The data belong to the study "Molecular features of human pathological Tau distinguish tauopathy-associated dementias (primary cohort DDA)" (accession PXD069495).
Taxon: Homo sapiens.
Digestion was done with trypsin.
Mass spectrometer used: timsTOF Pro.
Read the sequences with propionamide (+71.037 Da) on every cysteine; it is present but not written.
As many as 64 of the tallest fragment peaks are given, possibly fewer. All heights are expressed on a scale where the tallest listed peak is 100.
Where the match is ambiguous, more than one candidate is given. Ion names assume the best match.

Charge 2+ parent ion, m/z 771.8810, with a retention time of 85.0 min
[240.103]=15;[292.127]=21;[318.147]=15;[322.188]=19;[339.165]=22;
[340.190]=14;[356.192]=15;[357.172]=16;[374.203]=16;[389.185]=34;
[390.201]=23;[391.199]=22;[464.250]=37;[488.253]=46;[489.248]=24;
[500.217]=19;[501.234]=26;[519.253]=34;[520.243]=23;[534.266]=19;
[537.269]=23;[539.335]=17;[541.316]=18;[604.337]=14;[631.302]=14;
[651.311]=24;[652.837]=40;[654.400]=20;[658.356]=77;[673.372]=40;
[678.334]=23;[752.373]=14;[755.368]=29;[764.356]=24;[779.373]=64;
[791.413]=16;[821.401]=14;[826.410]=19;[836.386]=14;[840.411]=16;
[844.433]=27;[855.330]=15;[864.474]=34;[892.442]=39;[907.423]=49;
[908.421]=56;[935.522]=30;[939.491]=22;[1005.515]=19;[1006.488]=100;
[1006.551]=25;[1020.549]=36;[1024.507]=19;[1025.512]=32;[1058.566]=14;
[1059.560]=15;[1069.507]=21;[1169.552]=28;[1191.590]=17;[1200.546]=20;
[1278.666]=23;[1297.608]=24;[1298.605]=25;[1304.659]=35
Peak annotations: y(3) +QIN 374.203, y(4) +Y 537.269, y(9) 1024.507, b(3) +ELF 390.201, b(4) +E 519.253, b(6) +PY 779.373, b(7) +G 836.386, b(8) +A 907.423, b(9) +V 1006.488, b(10) +Y 1169.552, b(11) +Q 1297.608, y(3)-H2O 356.192, y(3)-NH3 357.172, y(4)-NH3 520.243, b(4)-H2O 501.234, internal-YGA 292.127, internal-PYG 318.147, internal-PYGA 389.185, internal-VYQ 391.199, internal-PYGAV 488.253, internal-PYGAVY 651.311, b(8) iso1 908.421, b(11) iso1 1298.605
Possible identities:
1. ELFEPYGAVYQIN | 0.99
Monoisotopic mass: 1541.7402 Da; Bonds covered: 8 of 12; Protein's organism: Homo sapiens; Termini: one end was not made by the enzyme; Order taken from the database: E1-F3, P5-Y6, I12-N13